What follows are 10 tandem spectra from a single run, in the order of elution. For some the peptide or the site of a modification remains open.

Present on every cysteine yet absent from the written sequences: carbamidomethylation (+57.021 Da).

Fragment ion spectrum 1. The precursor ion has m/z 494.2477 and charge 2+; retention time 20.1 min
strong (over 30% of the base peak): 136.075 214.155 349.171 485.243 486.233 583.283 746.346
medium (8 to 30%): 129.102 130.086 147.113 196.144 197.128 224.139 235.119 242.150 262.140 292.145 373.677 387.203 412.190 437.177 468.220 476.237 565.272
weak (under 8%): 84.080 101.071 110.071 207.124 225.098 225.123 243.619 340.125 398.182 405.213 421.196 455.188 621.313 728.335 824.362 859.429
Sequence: QLYPHSDK
Probability: 99%
Competing matches: -
Theoretical neutral mass: 986.4821 Da; Bonds covered: 7 of 7
Fragment annotation: Imm-K-NH3 84.080, a1 101.071, Imm-H 110.071, y1-H2O 129.102, y1-NH3 130.086, Imm-Y 136.075, y1 147.113, internal-PH-CO 207.124, a2 214.155, b2-H2O 224.139, internal-HS 225.098, b2-NH3 225.123, internal-PH 235.119, b2 242.150, y4²⁺ 243.619, y2 262.140, y5²⁺ 292.145, internal-HSD 340.125, y3 349.171, y6²⁺ 373.677, b3-H2O 387.203, internal-YPH 398.182, b3 405.213, b7-H2O²⁺ 412.190, b7²⁺ 421.196, internal-PHSD 437.177, y4-H2O 468.220, p-H2O²⁺ 485.243, y4 486.233, y5-H2O 565.272, y5 583.283, b5-H2O 621.313, y6-H2O 728.335, y6 746.346, b7-NH3 824.362, y7 859.429

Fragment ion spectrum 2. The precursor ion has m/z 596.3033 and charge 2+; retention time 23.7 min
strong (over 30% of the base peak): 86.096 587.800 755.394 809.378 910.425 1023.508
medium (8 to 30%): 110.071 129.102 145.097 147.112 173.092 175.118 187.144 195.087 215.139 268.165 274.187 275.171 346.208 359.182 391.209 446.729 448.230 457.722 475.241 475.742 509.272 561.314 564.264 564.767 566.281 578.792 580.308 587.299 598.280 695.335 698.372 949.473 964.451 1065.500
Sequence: EIGHGHLAW[+15.9949]R
Probability: 75%
Competing matches: other (confidence 25%)
Fragment annotation: Imm-L/I 86.096, Imm-H 110.071, y1 175.118, a2 215.139, y2-H2O 359.182, y7²⁺ 446.729, y3 448.230, y8²⁺ 475.241, y4 561.314, p-H2O²⁺ 587.299, p-H2O²⁺ 13C 587.800, y5 698.372, y6 755.394, y8 949.473

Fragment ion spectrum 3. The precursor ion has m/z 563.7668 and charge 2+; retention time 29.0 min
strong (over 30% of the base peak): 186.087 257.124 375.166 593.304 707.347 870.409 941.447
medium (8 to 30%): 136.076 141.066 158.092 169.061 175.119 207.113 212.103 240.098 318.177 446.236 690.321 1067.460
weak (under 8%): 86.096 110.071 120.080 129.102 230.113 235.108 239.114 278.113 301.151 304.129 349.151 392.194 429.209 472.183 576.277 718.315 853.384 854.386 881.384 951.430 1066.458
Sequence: ANAYNFQE[+14.0157]R
Probability: 90%
Competing matches: -
Theoretical neutral mass: 1125.5203 Da; Bonds covered: 7 of 8
Fragment annotation: Imm-F 120.080, Imm-Y 136.076, a2 158.092, b2-NH3 169.061, y1 175.119, b2 186.087, internal-AY-CO 207.113, internal-AY 235.108, b3-H2O 239.114, b3-NH3 240.098, b3 257.124, internal-YN 278.113, y2-NH3 301.151, y2 318.177, internal-NAY 349.151, y3-NH3 429.209, y3 446.236, y4-NH3 576.277, y4 593.304, y5-NH3 690.321, y5 707.347, y6-NH3 853.384, y6 870.409, y7 941.447

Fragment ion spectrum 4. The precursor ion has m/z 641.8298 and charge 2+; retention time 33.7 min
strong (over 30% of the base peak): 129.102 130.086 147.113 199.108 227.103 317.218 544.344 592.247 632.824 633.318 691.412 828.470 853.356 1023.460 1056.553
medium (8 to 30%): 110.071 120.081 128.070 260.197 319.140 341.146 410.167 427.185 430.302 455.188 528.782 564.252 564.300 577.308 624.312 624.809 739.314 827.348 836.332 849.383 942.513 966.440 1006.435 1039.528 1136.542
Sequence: [+26.0157]-EANNHFNIGLK
Probability: 90%
Competing matches: -
Theoretical neutral mass: 1281.6466 Da; Bonds covered: 10 of 10
Fragment annotation: Imm-H 110.071, Imm-F 120.081, a1 128.070, y1-H2O 129.102, y1-NH3 130.086, y1 147.113, a2 199.108, b2 227.103, y2 260.197, y3 317.218, b3 341.146, b7²⁺ 427.185, y4 430.302, b4 455.188, y9²⁺ 528.782, y5 544.344, a5 564.252, y10²⁺ 564.300, b5 592.247, p-H2O²⁺ 632.824, p-NH3²⁺ 633.318, y6 691.412, b6 739.314, y7 828.470, b7-NH3 836.332, b7 853.356, y8 942.513, b8 966.440, b9-NH3 1006.435, b9 1023.460, y9-NH3 1039.528, y9 1056.553, b10 1136.542

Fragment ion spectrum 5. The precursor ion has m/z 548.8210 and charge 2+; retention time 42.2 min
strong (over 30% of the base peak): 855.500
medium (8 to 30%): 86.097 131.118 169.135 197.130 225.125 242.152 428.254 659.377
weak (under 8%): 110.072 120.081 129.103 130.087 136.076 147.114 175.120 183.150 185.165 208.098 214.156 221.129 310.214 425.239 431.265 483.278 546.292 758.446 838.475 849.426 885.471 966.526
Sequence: LQPVIDE[+14.0157]LR
Probability: 85%
Competing matches: other (confidence 15%)
Theoretical neutral mass: 1095.6288 Da; Bonds covered: 6 of 8; From protein: Proline--tRNA ligase (proS, A0A2M8M3A4); Protein positions: 324-332
Fragment annotation: Imm-L/I 86.097, internal-PV-CO 169.135, y1 175.120, internal-PV 197.130, a2 214.156, b2-NH3 225.125, b2 242.152, internal-PVI 310.214, y7²⁺ 428.254, y3 431.265, y8-H2O²⁺ 483.278, y4 546.292, y5 659.377, y6 758.446, y7-NH3 838.475, y7 855.500, y8-NH3 966.526

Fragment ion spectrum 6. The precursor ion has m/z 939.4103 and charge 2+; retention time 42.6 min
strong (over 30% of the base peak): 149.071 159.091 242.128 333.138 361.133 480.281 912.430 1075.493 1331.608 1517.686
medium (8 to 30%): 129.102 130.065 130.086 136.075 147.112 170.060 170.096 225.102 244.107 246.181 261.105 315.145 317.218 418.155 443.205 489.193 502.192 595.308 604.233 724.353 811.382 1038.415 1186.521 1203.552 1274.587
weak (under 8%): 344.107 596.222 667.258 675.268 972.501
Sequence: [+43.0058]-WMWGAQYTSEDYAVK
Probability: 50%
Competing matches: other (confidence 50%)
Fragment annotation: y1-H2O 129.102, y1-NH3 130.086, Imm-Y 136.075, y1 147.112, Imm-W 159.091, internal-WG 244.107, y2 246.181, internal-WGA 315.145, y3 317.218, a2 333.138, b2 361.133, internal-WGAQ 443.205, y4 480.281, y5 595.308, b4 604.233, b5 675.268, y6 724.353, y7 811.382, y8 912.430, y9 1075.493, y10-NH3 1186.521, y10 1203.552, y11 1274.587, y12 1331.608, y13 1517.686

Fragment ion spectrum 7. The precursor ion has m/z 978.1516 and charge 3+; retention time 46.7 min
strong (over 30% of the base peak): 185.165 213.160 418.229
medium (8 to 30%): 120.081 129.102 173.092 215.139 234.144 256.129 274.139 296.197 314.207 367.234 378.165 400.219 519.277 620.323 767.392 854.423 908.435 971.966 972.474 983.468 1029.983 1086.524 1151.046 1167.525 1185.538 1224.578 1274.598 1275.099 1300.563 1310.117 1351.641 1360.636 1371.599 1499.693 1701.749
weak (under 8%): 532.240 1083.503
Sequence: VITATFELDKLSDKADW[+15.9949]ESFTTPSSK
Probability: 90%
Competing matches: -
Theoretical neutral mass: 2931.4389 Da; Bonds covered: 16 of 25
Fragment annotation: Imm-F 120.081, y1-H2O 129.102, internal-TA 173.092, a2 185.165, b2 213.160, internal-IT 215.139, y2 234.144, internal-TAT-H2O 256.129, internal-TAT 274.139, b3-H2O 296.197, b3 314.207, b4-H2O 367.234, internal-TFE 378.165, y4-H2O 400.219, y4 418.229, y5 519.277, y6 620.323, y7 767.392, y8 854.423, y17²⁺ 971.966, p-NH3³⁺ 972.474, y9 983.468, y10-H2O 1167.525, y10 1185.538, y22²⁺ 1274.598, y22²⁺ 13C 1275.099, y11 1300.563, y23²⁺ 1310.117, y24-H2O²⁺ 1351.641, y24²⁺ 1360.636, y12 1371.599, y13 1499.693, y15 1701.749

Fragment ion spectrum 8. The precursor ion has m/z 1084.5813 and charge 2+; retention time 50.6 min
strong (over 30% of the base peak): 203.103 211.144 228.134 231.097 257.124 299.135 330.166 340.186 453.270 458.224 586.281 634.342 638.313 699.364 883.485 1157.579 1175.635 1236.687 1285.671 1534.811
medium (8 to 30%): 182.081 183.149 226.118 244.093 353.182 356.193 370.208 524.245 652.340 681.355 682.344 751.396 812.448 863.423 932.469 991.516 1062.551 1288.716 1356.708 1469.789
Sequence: SE[+14.0157]VQQLLAKPQPSNPLELY
Probability: 90%
Competing matches: -
Theoretical neutral mass: 2167.1525 Da; Bonds covered: 11 of 18
Fragment annotation: y1 182.081, internal-PL-CO 183.149, a2 203.103, internal-PL 211.144, internal-PQ 226.118, internal-VQ 228.134, b2 231.097, internal-QQ 257.124, internal-PSN 299.135, b3 330.166, internal-PLE 340.186, internal-VQQ 356.193, internal-QQL 370.208, internal-PLEL 453.270, b4 458.224, internal-PQPSN 524.245, b5 586.281, y5 634.342, internal-PSNPLE 638.313, b6-H2O 681.355, b6-NH3 682.344, b6 699.364, b7 812.448, b8 883.485, y8 932.469, y10 1157.579, b11 1236.687, y11 1285.671, y12 1356.708, y13 1469.789, b14 1534.811

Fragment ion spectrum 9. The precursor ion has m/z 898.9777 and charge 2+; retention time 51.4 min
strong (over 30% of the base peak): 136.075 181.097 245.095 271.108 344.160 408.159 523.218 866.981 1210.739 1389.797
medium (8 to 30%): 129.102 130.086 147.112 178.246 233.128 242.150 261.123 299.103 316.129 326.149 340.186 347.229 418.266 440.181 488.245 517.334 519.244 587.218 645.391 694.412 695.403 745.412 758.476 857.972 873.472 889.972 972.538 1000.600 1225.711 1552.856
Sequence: unassigned

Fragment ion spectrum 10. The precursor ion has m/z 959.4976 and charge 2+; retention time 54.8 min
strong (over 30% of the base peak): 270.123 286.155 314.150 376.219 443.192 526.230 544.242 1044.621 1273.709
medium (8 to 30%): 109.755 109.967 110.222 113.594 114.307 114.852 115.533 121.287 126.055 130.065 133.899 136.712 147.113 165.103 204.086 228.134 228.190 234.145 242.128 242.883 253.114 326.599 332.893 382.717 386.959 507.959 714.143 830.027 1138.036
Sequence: [+26.0157]-TWETTGTASLQQLVAASK
Probability: 20%
Competing matches: [+26.0157]-TWETTGTASLQQIVAASK (confidence 20%); other (confidence 60%)
I/L variants: identical fragment masses.
Fragment annotation for the first candidate: y1 147.113, y2 234.145, a2 286.155, b2 314.150, y4 376.219, b3 443.192, b4-H2O 526.230, b4 544.242, y13 1273.709

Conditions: The sample is from Prevotella intermedia ATCC 25611 = DSM 20706. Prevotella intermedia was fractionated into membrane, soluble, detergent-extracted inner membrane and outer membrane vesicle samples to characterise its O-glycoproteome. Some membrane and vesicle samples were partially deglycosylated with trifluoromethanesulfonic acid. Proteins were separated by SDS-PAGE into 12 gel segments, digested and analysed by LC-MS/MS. Conditions of this sample: strain: ATCC 25611. Cleaved with trypsin. Instrument of acquisition: Orbitrap Fusion Lumos.